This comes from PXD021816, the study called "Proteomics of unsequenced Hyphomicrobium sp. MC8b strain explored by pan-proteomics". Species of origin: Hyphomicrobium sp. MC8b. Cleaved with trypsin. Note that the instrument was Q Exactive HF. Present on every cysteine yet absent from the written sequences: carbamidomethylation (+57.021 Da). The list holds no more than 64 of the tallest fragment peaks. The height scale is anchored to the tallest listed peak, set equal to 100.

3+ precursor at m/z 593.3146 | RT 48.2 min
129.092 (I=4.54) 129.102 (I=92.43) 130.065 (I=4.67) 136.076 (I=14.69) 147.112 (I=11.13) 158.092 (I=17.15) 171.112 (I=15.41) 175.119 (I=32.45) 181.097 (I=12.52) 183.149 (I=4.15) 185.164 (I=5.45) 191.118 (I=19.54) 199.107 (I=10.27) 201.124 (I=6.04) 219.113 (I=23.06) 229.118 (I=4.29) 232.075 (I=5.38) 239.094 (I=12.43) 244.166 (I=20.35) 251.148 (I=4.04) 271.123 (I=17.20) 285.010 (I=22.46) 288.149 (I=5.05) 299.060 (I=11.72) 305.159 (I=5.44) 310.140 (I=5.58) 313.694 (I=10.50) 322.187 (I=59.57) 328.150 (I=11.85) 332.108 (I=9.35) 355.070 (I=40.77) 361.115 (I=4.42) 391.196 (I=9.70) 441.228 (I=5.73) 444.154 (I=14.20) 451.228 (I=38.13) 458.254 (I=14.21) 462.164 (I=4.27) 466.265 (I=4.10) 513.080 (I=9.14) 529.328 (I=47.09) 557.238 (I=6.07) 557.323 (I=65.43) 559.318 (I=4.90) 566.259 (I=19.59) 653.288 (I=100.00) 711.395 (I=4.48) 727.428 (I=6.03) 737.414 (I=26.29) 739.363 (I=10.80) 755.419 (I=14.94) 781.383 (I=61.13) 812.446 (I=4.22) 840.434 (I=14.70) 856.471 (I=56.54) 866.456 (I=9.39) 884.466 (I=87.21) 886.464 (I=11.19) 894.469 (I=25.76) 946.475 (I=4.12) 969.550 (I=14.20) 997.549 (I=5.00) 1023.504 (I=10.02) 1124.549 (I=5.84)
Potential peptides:
* MRIGVPTEIKSDEFR | 99%
Formula: C77H128N22O24S | Theoretical neutral mass: 1776.9193 Da | Bond coverage: 12 of 14 | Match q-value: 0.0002 | From protein: Alanine dehydrogenase (HYPDE_32958, N0B419) | Residues: 1-15 | Precursor neutral mass: 1776.922 Da | Stretches of unproven order: M1-R2, I3-G4
Peaks accounted for:
129.092 (I=4.54)(?) 129.102 (I=92.43)(?) 130.065 (I=4.67)(?) 136.076 (I=14.69)(?) 147.112 (I=11.13)(?) 158.092 (I=17.15)(y_1-NH3+) 171.112 (I=15.41)(int(IG)) 175.119 (I=32.45)(y_1+) 181.097 (I=12.52)(int(PT-H2O)) 183.149 (I=4.15)(?) 185.164 (I=5.45)(?) 191.118 (I=19.54)(?) 199.107 (I=10.27)(int(PT)) 201.124 (I=6.04)(?) 219.113 (I=23.06)(?) 229.118 (I=4.29)(?) 232.075 (I=5.38)(?) 239.094 (I=12.43)(?) 244.166 (I=20.35)(?) 251.148 (I=4.04)(?) 271.123 (I=17.20)(b_2-NH3+) 285.010 (I=22.46)(?) 288.149 (I=5.05)(b_2+) 299.060 (I=11.72)(?) 305.159 (I=5.44)(y_2-NH3+) 310.140 (I=5.58)(int(PTE-H2O)) 313.694 (I=10.50)(?) 322.187 (I=59.57)(y_2+) 328.150 (I=11.85)(int(PTE)) 332.108 (I=9.35)(int(SDE)) 355.070 (I=40.77)(?) 361.115 (I=4.42)(?) 391.196 (I=9.70)(y_6++) 441.228 (I=5.73)(b_4-NH3+) 444.154 (I=14.20)(?) 451.228 (I=38.13)(y_3+) 458.254 (I=14.21)(b_4+) 462.164 (I=4.27)(?) 466.265 (I=4.10)(?) 513.080 (I=9.14)(?) 529.328 (I=47.09)(a_5+) 557.238 (I=6.07)(?) 557.323 (I=65.43)(b_5+) 559.318 (I=4.90)(?) 566.259 (I=19.59)(y_4+) 653.288 (I=100.00)(y_5+) 711.395 (I=4.48)(?) 727.428 (I=6.03)(a_7+) 737.414 (I=26.29)(b_7-H2O+) 739.363 (I=10.80)(?) 755.419 (I=14.94)(b_7+) 781.383 (I=61.13)(y_6+) 812.446 (I=4.22)(?) 840.434 (I=14.70)(?) 856.471 (I=56.54)(a_8+) 866.456 (I=9.39)(b_8-H2O+) 884.466 (I=87.21)(b_8+) 886.464 (I=11.19)(?) 894.469 (I=25.76)(y_7+) 946.475 (I=4.12)(?) 969.550 (I=14.20)(a_9+) 997.549 (I=5.00)(b_9+) 1023.504 (I=10.02)(y_8+) 1124.549 (I=5.84)(y_9+)